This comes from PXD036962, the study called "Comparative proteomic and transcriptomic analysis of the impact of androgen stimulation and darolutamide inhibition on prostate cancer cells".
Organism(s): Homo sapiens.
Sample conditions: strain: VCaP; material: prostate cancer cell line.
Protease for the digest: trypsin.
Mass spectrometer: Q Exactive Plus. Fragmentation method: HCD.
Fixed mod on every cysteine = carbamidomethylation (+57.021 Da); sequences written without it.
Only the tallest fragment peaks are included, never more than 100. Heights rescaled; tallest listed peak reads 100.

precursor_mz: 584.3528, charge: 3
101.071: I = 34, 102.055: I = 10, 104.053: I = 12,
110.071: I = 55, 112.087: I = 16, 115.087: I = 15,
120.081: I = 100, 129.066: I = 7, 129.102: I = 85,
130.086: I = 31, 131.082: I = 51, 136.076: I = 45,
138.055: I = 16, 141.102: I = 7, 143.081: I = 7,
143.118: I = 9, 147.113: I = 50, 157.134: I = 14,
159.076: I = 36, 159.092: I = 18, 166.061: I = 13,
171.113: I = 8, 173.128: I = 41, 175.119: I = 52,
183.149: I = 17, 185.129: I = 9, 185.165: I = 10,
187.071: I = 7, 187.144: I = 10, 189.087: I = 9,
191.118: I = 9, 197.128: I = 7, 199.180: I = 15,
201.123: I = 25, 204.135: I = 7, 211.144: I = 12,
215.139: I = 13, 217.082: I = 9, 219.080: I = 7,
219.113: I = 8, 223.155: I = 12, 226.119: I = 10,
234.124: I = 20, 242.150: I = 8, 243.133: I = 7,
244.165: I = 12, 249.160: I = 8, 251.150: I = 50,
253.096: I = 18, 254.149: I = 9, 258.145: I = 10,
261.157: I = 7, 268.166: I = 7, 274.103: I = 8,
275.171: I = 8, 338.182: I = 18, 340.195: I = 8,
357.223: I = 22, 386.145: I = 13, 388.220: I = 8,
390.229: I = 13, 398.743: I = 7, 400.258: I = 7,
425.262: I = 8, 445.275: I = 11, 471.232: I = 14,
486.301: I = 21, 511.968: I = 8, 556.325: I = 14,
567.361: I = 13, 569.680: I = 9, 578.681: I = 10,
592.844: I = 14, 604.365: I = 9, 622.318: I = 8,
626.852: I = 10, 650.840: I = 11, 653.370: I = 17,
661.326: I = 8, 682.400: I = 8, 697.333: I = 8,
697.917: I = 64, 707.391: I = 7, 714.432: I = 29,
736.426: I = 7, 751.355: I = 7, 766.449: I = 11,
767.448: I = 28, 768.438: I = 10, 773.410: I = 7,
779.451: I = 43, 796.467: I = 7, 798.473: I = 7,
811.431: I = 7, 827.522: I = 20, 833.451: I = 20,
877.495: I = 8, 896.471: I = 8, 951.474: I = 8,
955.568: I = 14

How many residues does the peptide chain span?
The peptide has 15 residues.

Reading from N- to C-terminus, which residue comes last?
Residue: arginine (R).

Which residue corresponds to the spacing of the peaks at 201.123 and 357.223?
The residue matching the gap of 156.100 is arginine (R), residue mass 156.101.

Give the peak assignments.
| m/z | ion |
|---|---|
| 101.071 | immonium Q |
| 112.087 | immonium R-NH3 |
| 120.081 | immonium F |
| 173.128 | a2 |
| 175.119 | y1 |
| 201.123 | b2 |
| 340.195 | b3-NH3 |
| 357.223 | b3 |
| 390.229 | y7-NH3++ |
| 398.743 | y7++ |
| 486.301 | y4 |
| 567.361 | b5 |
| 578.681 | parent-NH3+++ |
| 592.844 | y10++ |
| 682.400 | y6-NH3 |
| 697.917 | y12++ |
| 714.432 | b6 |
| 767.448 | y13-NH3++ |
| 779.451 | y7-NH3 |
| 796.467 | y7 |
| 827.522 | b7 |
| 955.568 | b8 |

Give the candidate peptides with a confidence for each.
1) SLRPIFLQPGRPLTR (99%)

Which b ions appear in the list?
b2, b3, b5, b6, b7 and b8.

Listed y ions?
y1, y4, y7, y10 and y12.

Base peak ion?
You are looking at immonium F at m/z 120.081, which corresponds to the immonium ion of phenylalanine.